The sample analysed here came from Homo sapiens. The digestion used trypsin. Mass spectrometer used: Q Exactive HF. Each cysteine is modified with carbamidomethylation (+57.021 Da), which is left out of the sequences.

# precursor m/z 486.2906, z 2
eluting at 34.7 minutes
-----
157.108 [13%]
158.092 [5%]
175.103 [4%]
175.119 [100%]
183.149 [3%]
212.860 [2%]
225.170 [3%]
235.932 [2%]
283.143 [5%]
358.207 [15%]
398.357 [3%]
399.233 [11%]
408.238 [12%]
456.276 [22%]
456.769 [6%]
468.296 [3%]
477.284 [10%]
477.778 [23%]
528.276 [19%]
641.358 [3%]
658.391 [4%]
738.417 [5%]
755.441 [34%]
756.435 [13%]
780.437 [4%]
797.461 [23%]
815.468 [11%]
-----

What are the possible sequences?
RLEELRR (prob. 95%)

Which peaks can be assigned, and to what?
157.108 is y1-H2O+; 158.092 is y1-NH3+; 175.119 is y1+; 399.233 is b3+; 408.238 is y6++; 477.284 is p-H2O++; 477.778 is p-NH3++; 528.276 is b4+; 641.358 is b5+; 780.437 is b6-NH3+; 797.461 is b6+; 815.468 is y6+